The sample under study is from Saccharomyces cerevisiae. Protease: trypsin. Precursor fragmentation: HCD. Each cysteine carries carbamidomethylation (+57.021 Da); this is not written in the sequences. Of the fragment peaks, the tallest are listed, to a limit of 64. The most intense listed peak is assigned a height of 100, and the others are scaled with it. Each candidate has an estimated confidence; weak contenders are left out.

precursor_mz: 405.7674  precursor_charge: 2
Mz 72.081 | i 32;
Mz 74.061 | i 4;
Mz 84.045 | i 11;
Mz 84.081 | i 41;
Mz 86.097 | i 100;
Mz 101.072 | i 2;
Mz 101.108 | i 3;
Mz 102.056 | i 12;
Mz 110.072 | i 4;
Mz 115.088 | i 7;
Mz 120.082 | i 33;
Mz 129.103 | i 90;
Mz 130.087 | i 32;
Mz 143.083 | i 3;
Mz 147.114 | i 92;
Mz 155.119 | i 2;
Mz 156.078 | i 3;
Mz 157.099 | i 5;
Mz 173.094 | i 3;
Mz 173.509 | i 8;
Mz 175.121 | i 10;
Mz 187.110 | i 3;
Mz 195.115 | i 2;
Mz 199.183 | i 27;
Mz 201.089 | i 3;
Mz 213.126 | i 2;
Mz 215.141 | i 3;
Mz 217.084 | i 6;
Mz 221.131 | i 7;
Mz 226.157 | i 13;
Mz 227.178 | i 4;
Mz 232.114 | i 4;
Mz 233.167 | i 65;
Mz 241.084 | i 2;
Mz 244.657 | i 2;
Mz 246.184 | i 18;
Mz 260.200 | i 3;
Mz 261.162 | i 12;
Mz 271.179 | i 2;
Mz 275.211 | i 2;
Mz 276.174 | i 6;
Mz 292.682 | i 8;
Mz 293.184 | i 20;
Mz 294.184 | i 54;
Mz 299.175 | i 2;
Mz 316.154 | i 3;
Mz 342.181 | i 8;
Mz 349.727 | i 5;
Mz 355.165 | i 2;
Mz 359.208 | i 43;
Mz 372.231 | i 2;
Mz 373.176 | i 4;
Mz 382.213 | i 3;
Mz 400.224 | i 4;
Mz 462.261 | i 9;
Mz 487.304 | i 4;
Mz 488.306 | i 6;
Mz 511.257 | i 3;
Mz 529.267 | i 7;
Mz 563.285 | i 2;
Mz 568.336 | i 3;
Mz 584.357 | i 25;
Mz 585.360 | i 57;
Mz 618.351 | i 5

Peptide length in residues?
Number of residues: 7.

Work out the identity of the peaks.
175.121 (y1 +R) | 359.208 (y3 +PS) | 487.304 (y4 +K) | 584.357 (y5 +P) | 292.682 (y5 2+) | 227.178 (b2 +IL) | 342.181 (y3-NH3) | 199.183 (a2) | 84.081 (K-NH3 immonium) | 86.097 (L/I immonium) | 101.108 (K immonium)

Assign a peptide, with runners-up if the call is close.
  ILPKPSR - 0.90

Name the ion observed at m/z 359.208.
That's y3 at m/z 359.208, in other words the last 3 residues (PSR), charge 1+.

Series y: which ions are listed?
y1, y3, y4 and y5.

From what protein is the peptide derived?
Small ribosomal subunit protein eS7A (RPS7A, P26786), residues 98 to 104 (not unique: other genes encoding it, 1).